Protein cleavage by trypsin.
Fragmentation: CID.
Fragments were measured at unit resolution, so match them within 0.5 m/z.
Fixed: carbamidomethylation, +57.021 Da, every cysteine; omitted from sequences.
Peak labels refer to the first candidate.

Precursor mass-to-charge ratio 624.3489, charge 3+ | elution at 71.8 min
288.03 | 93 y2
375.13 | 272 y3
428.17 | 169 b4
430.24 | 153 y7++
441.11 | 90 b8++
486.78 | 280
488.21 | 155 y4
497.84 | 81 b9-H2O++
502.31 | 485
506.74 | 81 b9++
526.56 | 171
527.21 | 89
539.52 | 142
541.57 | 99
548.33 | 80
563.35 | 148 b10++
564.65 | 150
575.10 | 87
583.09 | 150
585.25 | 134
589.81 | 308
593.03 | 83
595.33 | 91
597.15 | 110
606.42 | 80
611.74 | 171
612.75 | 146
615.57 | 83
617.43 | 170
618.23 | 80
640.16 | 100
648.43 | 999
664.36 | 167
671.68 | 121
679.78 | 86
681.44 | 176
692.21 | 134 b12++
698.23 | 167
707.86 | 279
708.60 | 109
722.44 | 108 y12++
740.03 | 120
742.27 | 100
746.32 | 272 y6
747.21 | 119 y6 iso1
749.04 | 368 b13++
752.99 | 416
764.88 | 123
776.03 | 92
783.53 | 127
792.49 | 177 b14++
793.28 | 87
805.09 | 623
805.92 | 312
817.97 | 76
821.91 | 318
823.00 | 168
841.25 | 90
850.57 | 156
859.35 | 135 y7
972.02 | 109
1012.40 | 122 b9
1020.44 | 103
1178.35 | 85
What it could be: {"KLSVPQDLMIEELSLR": "99%"}
Modifications: none
Elemental formula: C82H143N21O26S
Error: +0.8 ppm
Share of listed intensity explained: 24%
Backbone bonds with an ion: 7 of 15
Precursor neutral mass: 1870.025 Da